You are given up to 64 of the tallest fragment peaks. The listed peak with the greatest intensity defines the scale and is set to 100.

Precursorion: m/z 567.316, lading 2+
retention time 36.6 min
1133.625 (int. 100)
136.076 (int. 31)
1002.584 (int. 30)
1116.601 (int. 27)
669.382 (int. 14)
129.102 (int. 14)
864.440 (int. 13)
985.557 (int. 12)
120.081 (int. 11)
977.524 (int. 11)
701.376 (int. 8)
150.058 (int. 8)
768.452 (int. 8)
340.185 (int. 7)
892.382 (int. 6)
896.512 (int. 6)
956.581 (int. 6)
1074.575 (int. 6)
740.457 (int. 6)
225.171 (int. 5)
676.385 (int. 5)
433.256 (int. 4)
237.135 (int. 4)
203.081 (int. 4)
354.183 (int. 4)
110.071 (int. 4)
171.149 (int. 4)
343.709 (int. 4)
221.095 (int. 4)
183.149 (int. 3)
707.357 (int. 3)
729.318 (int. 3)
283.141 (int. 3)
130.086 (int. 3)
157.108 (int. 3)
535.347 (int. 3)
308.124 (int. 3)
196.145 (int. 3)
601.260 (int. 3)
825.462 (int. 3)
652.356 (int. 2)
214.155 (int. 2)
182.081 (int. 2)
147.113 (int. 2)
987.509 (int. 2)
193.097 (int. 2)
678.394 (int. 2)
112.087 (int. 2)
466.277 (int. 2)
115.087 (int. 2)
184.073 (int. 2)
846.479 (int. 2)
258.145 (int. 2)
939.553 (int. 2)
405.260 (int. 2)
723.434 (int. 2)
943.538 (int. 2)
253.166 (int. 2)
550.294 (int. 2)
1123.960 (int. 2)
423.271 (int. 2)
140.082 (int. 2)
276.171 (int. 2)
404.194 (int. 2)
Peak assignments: 112.087 immonium R-NH3, 136.076 immonium Y, 150.058 y1, 221.095 y2, 253.166 b2-NH3, 343.709 b5++, 405.260 a3, 433.256 b3, 669.382 b5-NH3, 701.376 y6, 768.452 b6-NH3, 864.440 y7, 896.512 b7-NH3, 977.524 y8, 1133.625 p
First choice: RLYPRVQAM
P(correct): 0.99
Molecular formula: C50H84N16O12S | Theoretical neutral mass: 1132.6175 Da | Explained intensity: 48% | Bond coverage: 6 of 8 | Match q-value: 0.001 | Protein's organism: Homo sapiens | Order taken from the database: P4-R5, V6-Q7

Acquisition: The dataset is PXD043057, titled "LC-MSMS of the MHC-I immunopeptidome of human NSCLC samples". Biological source: Homo sapiens. The sample: material: lung tumor tissue; clinical group: non-small cell lung carcinoma; extract: MHC class I immunoprecipitation (W6/32), eluted peptides. The analysis was done without digesting the sample with a protease. MS/MS acquired on orbitrap.